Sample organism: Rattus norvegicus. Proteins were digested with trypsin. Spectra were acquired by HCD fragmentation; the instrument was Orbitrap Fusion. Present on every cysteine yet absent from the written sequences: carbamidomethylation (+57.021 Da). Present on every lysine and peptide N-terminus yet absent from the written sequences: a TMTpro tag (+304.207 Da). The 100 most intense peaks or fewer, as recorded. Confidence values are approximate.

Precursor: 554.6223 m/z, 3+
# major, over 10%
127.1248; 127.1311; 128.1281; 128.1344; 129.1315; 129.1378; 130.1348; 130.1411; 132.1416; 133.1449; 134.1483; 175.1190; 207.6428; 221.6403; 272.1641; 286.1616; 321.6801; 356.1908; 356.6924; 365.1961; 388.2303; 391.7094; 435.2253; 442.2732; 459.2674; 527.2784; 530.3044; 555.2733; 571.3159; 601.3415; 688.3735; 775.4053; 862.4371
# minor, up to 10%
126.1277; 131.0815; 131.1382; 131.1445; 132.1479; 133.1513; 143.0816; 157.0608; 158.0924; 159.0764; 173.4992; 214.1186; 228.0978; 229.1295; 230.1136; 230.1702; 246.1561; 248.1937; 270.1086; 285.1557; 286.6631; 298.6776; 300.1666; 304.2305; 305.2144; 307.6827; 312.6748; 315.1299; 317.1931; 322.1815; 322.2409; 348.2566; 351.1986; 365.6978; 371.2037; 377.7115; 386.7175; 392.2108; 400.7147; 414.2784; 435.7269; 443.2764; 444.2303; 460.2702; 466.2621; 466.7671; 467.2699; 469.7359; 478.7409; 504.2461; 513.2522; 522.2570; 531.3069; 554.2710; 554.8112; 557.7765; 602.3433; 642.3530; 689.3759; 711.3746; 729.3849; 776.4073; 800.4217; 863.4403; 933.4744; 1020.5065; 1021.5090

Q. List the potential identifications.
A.
- HEASASSSAAAAAAR (0.99)

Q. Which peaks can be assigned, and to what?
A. 126.1277 reporter, 127.1248 reporter, 127.1311 reporter, 128.1281 reporter, 128.1344 reporter, 129.1315 reporter, 129.1378 reporter, 130.1348 reporter, 130.1411 reporter, 131.0815 int. AS-CO, 131.1382 reporter, 131.1445 reporter, 132.1416 reporter, 132.1479 reporter, 133.1449 reporter, 133.1513 reporter, 134.1483 reporter, 143.0816 int. AA, 158.0924 y1-NH3, 159.0764 int. AS, 175.1190 y1, 214.1186 int. AAA, 221.6403 b1 2+, 229.1295 y2-NH3, 230.1136 int. ASA, 246.1561 y2, 285.1557 int. AAAA, 286.1616 b2 2+, 286.6631 b2 2+ M+1, 300.1666 y3-NH3, 305.2144 intact tag, 312.6748 b3-H2O 2+, 317.1931 y3, 321.6801 b3 2+, 322.1815 b3 2+ M+1, 356.1908 b4-H2O 2+, 356.6924 b4-H2O 2+ M+1, 365.1961 b4 2+, 365.6978 b4 2+ M+1, 371.2037 y4-NH3, 388.2303 y4, 391.7094 b5-H2O 2+, 392.2108 b5-H2O 2+ M+1, 400.7147 b5 2+, 414.2784 a1, 435.2253 b6-H2O 2+, 435.7269 b6-H2O 2+ M+1, 442.2732 b1, 443.2764 b1 M+1, 444.2303 b6 2+, 459.2674 y5, 460.2702 y5 M+1, 478.7409 b7-H2O 2+, 522.2570 b8-H2O 2+, 530.3044 y6, 531.3069 y6 M+1, 557.7765 b9-H2O 2+, 571.3159 b2, 601.3415 y7, 602.3433 y7 M+1, 642.3530 b3, 688.3735 y8, 689.3759 y8 M+1, 711.3746 b4-H2O, 729.3849 b4, 775.4053 y9, 776.4073 y9 M+1, 800.4217 b5, 862.4371 y10, 863.4403 y10 M+1, 933.4744 y11, 1020.5065 y12, 1021.5090 y12 M+1

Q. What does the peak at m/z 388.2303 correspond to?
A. m/z 388.2303 = y4; the last 4 residues (AAAR), charge 1+.

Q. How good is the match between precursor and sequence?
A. The error is -0.2 ppm, given a calculated m/z of 554.6224.

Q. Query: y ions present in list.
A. y1, y2, y3, y4, y5, y6, y7, y8, y9, y10, y11 and y12.